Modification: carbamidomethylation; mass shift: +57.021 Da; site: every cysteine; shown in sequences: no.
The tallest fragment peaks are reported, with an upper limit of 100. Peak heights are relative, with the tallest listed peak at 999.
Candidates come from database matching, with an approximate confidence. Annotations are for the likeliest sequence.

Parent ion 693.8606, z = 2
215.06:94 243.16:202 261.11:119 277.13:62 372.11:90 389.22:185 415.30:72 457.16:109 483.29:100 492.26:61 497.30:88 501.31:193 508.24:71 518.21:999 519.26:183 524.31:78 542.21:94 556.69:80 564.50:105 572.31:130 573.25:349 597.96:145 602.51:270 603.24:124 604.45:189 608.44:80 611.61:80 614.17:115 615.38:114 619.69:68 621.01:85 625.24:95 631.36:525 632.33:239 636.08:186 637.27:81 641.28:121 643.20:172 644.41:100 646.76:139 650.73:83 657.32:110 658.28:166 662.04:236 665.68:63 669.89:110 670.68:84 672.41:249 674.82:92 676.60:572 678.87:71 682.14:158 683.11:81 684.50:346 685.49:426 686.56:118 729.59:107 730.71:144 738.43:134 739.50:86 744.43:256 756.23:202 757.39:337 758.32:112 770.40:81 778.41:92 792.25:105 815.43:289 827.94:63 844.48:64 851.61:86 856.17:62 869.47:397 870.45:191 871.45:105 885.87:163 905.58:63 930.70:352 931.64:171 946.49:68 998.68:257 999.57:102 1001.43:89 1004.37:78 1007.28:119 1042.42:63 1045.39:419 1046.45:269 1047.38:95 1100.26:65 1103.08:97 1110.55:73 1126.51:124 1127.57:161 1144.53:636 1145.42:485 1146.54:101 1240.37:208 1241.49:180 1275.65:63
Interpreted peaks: 261.11 (y2+), 389.22 (y3+), 518.21 (y4+), 631.36 (y5+), 744.43 (y6+), 815.43 (y7+), 930.70 (y8+), 1045.39 (y9+), 1144.53 (y10+), 573.25 (y10++), 243.16 (b2+), 457.16 (b4+), 572.31 (b5+), 643.20 (b6+), 869.47 (b8+), 1126.51 (b10+), 1127.57 (y10-NH3+), 625.24 (b6-H2O+), 738.43 (b7-H2O+), 215.06 (a2+), 684.50 (parent-H2O++), 519.26 (y4+ M+1), 632.33 (y5+ M+1), 870.45 (b8+ M+1), 931.64 (y8+ M+1), 1046.45 (y9+ M+1), 1145.42 (y10+ M+1)
Proposed peptides:
1) LEVDDALLEQNK (99%)
Mods: none; Chemical formula: C59H99N15O23; Mass error: +2.0 ppm; Intensity explained: 45%; Bond coverage: 9 of 11; Protein: Uncharacterized protein (KP509_07G019100, A0A8T2UCG8); Organism: Ceratopteris richardii; Neutral mass: 1385.707 Da; Order not fixed by the main ion series: L1-E2, N11-K12

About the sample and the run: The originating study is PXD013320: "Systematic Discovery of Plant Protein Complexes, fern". The sample is from Ceratopteris richardii. Conditions of this sample: run type: fraction series; material: frond extract; extract: native extract, size exclusion chromatography. Peptides were produced with trypsin as the protease. The peptides were measured on Orbitrap Fusion. Expect fragment mass errors of up to 0.5 m/z.